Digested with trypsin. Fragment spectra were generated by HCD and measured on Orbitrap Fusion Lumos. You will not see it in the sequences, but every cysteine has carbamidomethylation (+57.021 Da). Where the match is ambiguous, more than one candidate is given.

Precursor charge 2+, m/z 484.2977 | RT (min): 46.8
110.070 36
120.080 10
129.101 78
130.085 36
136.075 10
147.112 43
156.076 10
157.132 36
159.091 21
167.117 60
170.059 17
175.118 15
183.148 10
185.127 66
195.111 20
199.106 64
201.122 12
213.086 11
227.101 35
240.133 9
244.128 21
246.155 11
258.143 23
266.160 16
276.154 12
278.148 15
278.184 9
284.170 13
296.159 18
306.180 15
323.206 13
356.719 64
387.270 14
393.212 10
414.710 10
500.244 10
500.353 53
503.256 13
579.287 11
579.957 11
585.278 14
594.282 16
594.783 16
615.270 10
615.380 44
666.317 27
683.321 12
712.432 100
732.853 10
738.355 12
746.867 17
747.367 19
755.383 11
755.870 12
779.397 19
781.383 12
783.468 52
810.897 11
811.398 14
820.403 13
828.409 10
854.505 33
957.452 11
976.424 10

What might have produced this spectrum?
LAAPDIIVR
Confidence in the match: confident, 99%

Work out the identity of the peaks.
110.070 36 unassigned
120.080 10 unassigned
129.101 78 unassigned
130.085 36 unassigned
136.075 10 unassigned
147.112 43 unassigned
156.076 10 unassigned
157.132 36 a2
159.091 21 unassigned
167.117 60 b2-18
170.059 17 unassigned
175.118 15 y1
183.148 10 unassigned
185.127 66 b2
195.111 20 unassigned
199.106 64 unassigned
201.122 12 unassigned
213.086 11 unassigned
227.101 35 unassigned
240.133 9 AAP internal
244.128 21 unassigned
246.155 11 unassigned
258.143 23 unassigned
266.160 16 unassigned
276.154 12 unassigned
278.148 15 unassigned
278.184 9 unassigned
284.170 13 unassigned
296.159 18 unassigned
306.180 15 unassigned
323.206 13 unassigned
356.719 64 y6^2
387.270 14 y3
393.212 10 unassigned
414.710 10 unassigned
500.244 10 unassigned
500.353 53 y4
503.256 13 unassigned
579.287 11 unassigned
579.957 11 unassigned
585.278 14 unassigned
594.282 16 unassigned
594.783 16 unassigned
615.270 10 unassigned
615.380 44 y5
666.317 27 unassigned
683.321 12 unassigned
712.432 100 y6
732.853 10 unassigned
738.355 12 unassigned
746.867 17 unassigned
747.367 19 unassigned
755.383 11 unassigned
755.870 12 unassigned
779.397 19 unassigned
781.383 12 unassigned
783.468 52 y7
810.897 11 unassigned
811.398 14 unassigned
820.403 13 unassigned
828.409 10 unassigned
854.505 33 y8
957.452 11 unassigned
976.424 10 unassigned